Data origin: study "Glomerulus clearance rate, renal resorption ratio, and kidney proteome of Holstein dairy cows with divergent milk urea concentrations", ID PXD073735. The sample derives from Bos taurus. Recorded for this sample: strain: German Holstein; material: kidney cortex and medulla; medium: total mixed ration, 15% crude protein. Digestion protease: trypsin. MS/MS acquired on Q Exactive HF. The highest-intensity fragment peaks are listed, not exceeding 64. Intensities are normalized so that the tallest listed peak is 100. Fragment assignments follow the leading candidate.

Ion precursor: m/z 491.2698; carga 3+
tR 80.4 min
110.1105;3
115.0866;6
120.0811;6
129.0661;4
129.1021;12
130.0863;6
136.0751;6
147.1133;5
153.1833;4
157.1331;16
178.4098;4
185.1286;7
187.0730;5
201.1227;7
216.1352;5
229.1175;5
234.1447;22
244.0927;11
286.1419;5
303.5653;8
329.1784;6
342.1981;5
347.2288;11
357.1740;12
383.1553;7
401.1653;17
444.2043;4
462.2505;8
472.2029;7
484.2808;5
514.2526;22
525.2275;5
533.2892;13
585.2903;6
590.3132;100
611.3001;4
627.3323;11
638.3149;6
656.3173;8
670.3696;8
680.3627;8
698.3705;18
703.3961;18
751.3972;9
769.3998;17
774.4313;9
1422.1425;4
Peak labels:
  147.1133 y1+ +K
  234.1447 y2+ +S
  347.2288 y3+ +L
  462.2505 y4+ +D
  533.2892 y5+ +A
  590.3132 y6+ +G
  703.3961 y7+ +I
  774.4313 y8+ +A
  286.1419 b2+ +[Formyl]-EK
  401.1653 b3+ +D
  514.2526 b4+ +I
  627.3323 b5+ +L
  698.3705 b6+ +A
  769.3998 b7+ +A
  129.1021 y1-H2O+
  130.0863 y1-NH3+
  216.1352 y2-H2O+
  383.1553 b3-H2O+
  680.3627 b6-H2O+
  751.3972 b7-H2O+
  129.0661 internal GA
  157.1331 internal LA-CO
  185.1286 internal LA
  201.1227 internal LS
  229.1175 internal DI
  244.0927 internal GAD
  357.1740 internal IGAD
Suggested sequence: [Formyl]-EKDILAAIGADLSK
How sure: fairly high
Modified residues: formylation on the N-terminus; Molecular formula: C64H110N16O23; Theoretical neutral mass: 1470.7930 Da; Mass error: -3.7 ppm; From protein: Aldehyde dehydrogenase (ALDH3A2, A0A3Q1LV44); Residues: 38-51; Protein's organism: Bos taurus